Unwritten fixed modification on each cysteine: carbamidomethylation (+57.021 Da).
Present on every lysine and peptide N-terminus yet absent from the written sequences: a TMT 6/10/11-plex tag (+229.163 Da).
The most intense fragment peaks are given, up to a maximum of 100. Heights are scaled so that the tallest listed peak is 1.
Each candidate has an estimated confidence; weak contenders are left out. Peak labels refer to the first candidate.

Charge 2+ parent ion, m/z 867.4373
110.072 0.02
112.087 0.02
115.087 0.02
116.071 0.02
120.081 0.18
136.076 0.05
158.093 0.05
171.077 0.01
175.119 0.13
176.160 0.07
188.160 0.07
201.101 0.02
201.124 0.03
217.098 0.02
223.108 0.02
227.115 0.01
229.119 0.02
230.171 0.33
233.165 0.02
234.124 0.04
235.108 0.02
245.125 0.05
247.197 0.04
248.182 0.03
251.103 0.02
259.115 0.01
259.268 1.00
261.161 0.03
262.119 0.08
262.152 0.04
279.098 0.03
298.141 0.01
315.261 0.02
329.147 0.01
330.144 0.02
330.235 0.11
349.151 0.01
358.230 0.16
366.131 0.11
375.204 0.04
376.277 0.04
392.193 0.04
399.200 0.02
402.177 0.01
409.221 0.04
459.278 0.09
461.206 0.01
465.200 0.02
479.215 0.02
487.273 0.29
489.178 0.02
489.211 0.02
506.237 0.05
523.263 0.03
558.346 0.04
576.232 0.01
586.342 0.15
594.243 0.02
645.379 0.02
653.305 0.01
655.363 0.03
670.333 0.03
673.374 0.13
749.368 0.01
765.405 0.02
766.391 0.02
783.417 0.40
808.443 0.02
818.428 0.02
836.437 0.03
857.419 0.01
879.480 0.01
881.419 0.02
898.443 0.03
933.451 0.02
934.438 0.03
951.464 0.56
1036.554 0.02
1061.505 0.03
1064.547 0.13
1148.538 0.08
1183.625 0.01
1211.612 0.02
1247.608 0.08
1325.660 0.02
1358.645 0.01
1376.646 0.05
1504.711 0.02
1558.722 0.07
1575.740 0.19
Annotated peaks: 175.119: y(1) +R | 262.152: y(2) +S | 409.221: y(3) +F | 523.263: y(4) +N | 670.333: y(5) +F | 783.417: y(6) +L | 898.443: y(7) +D | 1061.505: y(8) +Y | 1148.538: y(9) +S | 1247.608: y(10) +V | 1376.646: y(11) +E | 358.230: b(1) +Q | 487.273: b(2) +E | 586.342: b(3) +V | 673.374: b(4) +S | 836.437: b(5) +Y | 951.464: b(6) +D | 1064.547: b(7) +L | 1211.612: b(8) +F | 1325.660: b(9) +N | 158.093: y(1)-NH3 | 245.125: y(2)-NH3 | 392.193: y(3)-NH3 | 506.237: y(4)-NH3 | 653.305: y(5)-NH3 | 765.405: y(6)-H2O | 766.391: y(6)-NH3 | 881.419: y(7)-NH3 | 1358.645: y(11)-H2O | 655.363: b(4)-H2O | 818.428: b(5)-H2O | 933.451: b(6)-H2O | 934.438: b(6)-NH3 | 330.235: a(1) | 459.278: a(2) | 558.346: a(3) | 645.379: a(4) | 808.443: a(5) | 1036.554: a(7) | 1183.625: a(8) | 201.124: internal EV-CO | 217.098: internal FS-H2O | 223.108: internal SY-CO | 229.119: internal EV | 233.165: internal LF-CO | 234.124: internal FN-CO | 235.108: internal FS | 251.103: internal SY | 261.161: internal LF | 262.119: internal FN | 279.098: internal YD | 349.151: internal NFS | 366.131: internal SYD | 375.204: internal LFN | 465.200: internal VSYD | 479.215: internal EVSY | 112.087: immonium R-NH3 | 120.081: immonium F | 136.076: immonium Y | 230.171: intact tag
Shortlist:
#1 QEVSYDLFNFSR | confident, 99%
Modified residues: only the fixed ones | Molecular formula: C76[13C]4H117N18[15N]O24 | Monoisotopic mass: 1732.8623 Da | Precursor mass error: -1.3 ppm | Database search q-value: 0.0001 | Taxon: Bacillus subtilis | Neutral mass: 1732.860 Da | Order not fixed by the main ion series: none

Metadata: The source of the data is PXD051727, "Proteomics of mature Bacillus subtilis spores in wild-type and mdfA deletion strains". Species of origin: Bacillus subtilis PY79. Recorded for this sample: strain: PY79; material: mature spores; extract: high pH reversed-phase peptide fraction; fraction: 4. Protease used: trypsin. Note that the instrument was Orbitrap Fusion.